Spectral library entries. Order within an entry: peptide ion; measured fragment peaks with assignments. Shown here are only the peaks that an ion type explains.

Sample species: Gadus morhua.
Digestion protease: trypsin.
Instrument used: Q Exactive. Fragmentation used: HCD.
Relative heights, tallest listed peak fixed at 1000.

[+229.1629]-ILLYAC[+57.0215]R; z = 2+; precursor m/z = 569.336
230.170/1000 whole tag
175.119/409 y1
456.338/394 b2
343.254/389 b1
795.419/308 y6
732.486/298 b4
136.076/278 Y immonium
315.259/229 a1
318.123/207 y2-NH3
803.523/140 b5
133.043/131 C(cam) immonium
158.092/118 y1-NH3
682.334/115 y5
389.160/101 y3-NH3
552.223/65 y4-NH3
112.087/62 R-NH3 immonium
Estimated confidence: 0.98

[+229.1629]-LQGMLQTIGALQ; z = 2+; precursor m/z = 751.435
659.374/1000 b4
772.458/800 b5
147.076/800 y1
900.516/727 b6
1001.564/560 b7
983.554/433 b7-H2O
260.160/361 y2
528.334/287 b3
1171.668/270 b9
242.150/186 y2-H2O
631.379/181 a4
471.312/176 b2
343.254/144 b1
230.170/128 whole tag
1242.707/96 b10
272.160/95 int(TIG)
744.464/87 a5
1114.646/86 b8
872.522/81 a6
973.569/74 a7
215.139/73 int(TI)
187.144/72 int(TI-CO)
Estimated confidence: 0.99

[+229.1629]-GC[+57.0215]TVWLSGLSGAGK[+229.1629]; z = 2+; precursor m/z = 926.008
230.170/1000 whole tag
647.337/813 b4
905.523/730 y8
833.415/664 b5
1018.606/511 y9
548.268/494 b3
946.499/433 b6
648.386/418 y5
619.341/406 a4
1204.689/385 y10
818.491/345 y7
433.296/339 y2
561.354/306 y4
376.275/248 y1
520.274/242 a3
447.221/215 b2
805.420/198 a5
1033.531/169 b7
504.333/135 y3
1090.552/126 b8
1203.632/121 b9
Estimated confidence: 0.90

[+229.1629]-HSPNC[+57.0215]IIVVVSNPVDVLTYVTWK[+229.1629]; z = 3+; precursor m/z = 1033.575
526.282/1000 b7 2+
469.740/816 b6 2+
575.816/756 b8 2+
663.404/557 y3
413.198/434 b5 2+
376.276/396 y1
562.356/383 y2
1026.583/347 y6
762.472/319 y4
1051.557/300 b7
925.536/300 y5
312.156/298 int(PVD)
1150.625/288 b8
625.351/269 b9 2+
938.473/228 b6
1249.693/225 b9
1139.668/211 y7
230.170/175 whole tag
1348.762/148 b10
1549.870/147 p 2+
411.224/124 int(PVDV)
454.261/122 b2
1353.764/101 y9
825.389/96 b5
367.229/88 b1
1238.735/86 y8
709.396/72 b11-H2O 2+
910.477/65 a6
Estimated confidence: 0.99

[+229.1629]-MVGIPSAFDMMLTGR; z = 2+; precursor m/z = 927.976
517.300/1000 b3
1225.569/770 y11
230.170/688 whole tag
708.353/639 y6
630.384/620 b4
361.210/614 b1
602.389/397 a4
460.279/267 b2
333.215/263 a1
1395.674/227 y13
518.224/220 int(PSAFD)
1494.742/164 y14
1147.601/149 b9
432.284/122 a2
120.081/122 F immonium
175.119/119 y1
885.506/65 b7
158.092/62 y1-NH3
814.469/55 b6
577.313/51 y5
316.161/50 y3-NH3
796.458/48 b6-H2O
1128.517/48 y10
1338.651/47 y12
1278.640/47 b10
333.188/45 y3
Estimated confidence: 0.99

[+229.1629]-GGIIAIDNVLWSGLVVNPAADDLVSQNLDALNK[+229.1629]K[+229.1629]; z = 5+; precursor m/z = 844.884
794.974/1000 y10 2+
641.418/983 b5
983.572/728 b8
159.092/565 W immonium
376.275/533 y1
570.381/512 b4
1195.724/477 b10
869.529/469 b7
1135.641/448 y17 2+
1082.641/432 b9
516.352/382 y5 2+
754.502/353 b6
230.170/352 whole tag
470.188/256 int(PAADD)
687.428/249 y8 2+
457.297/221 b3
1031.697/221 y5
1051.595/221 y15 2+
355.161/210 int(PAAD)
1016.077/199 y14 2+
901.051/197 y12 2+
751.458/193 y9 2+
573.865/189 y6 2+
258.145/171 int(SGL)
1588.943/170 y10
Estimated confidence: 0.99